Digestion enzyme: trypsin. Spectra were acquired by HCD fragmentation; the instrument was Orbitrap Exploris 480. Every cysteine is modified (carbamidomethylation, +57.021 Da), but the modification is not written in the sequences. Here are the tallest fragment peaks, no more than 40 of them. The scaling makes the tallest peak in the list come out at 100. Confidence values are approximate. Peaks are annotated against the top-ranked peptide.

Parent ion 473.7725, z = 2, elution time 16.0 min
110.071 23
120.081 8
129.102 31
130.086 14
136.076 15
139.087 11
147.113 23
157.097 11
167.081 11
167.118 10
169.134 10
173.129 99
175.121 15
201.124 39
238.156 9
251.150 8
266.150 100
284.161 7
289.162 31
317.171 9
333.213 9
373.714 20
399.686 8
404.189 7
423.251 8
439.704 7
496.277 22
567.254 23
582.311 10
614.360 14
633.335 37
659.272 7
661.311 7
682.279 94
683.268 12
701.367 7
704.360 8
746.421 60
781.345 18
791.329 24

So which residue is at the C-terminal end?
Lysine (K).

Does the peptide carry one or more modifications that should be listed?
No, none.

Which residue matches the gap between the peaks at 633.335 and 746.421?
Difference 113.086, in line with leucine or isoleucine (L/I) (residue mass 113.084).

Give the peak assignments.
m/z 147.113: y1 +K
m/z 333.213: y3 +SV
m/z 496.277: y4 +Y
m/z 633.335: y5 +H
m/z 317.171: y5++
m/z 746.421: y6 +I
m/z 373.714: y6++
m/z 423.251: y7++ +V
m/z 201.124: b2 +TV
m/z 701.367: b6
m/z 129.102: y1-H2O
m/z 130.086: y1-NH3
m/z 173.129: a2
m/z 251.150: int IH
m/z 110.071: immonium H
m/z 136.076: immonium Y

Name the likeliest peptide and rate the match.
{"TVIHYSVK": "99%"}

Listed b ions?
b2 and b6.

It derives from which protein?
Cysteine sulfinic acid decarboxylase (Csad, Q9DBE0), residues 76 to 83.

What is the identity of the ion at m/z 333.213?
m/z 333.213 represents y3, namely the last 3 residues (SVK), charge 1+.